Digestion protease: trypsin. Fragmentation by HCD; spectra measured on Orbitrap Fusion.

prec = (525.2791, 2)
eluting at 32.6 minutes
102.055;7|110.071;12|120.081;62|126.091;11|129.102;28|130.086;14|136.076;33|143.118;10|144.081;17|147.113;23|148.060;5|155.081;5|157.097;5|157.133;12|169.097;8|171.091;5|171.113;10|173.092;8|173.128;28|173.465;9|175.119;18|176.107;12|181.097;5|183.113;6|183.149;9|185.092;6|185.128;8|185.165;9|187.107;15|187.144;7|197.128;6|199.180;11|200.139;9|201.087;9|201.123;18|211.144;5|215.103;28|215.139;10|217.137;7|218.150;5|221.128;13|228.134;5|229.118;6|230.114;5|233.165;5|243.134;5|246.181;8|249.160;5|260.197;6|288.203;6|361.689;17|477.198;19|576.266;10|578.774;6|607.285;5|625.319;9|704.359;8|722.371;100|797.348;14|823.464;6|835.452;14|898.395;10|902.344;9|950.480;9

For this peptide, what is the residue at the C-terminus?
Lysine [K].

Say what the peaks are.
102.055 immonium E; 129.102 y(1)-H2O; 130.086 y(1)-NH3; 136.076 immonium Y; 147.113 y(1); 187.107 a(2); 215.103 b(2); 246.181 y(2); 361.689 y(6)²⁺; 477.198 int. PSYE; 576.266 int. PSYEV; 625.319 y(5); 704.359 y(6)-H2O; 722.371 y(6); 835.452 y(7); 950.480 y(8)

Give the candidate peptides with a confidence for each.
VDIPSYEVK
Assignment confidence: 0.99
Runners-up: none

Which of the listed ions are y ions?
y1, y2, y5, y6, y7 and y8.

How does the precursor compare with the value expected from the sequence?
With a calculated m/z of 525.2793, the error comes to -0.4 ppm.

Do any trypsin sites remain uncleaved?
No missed cleavages.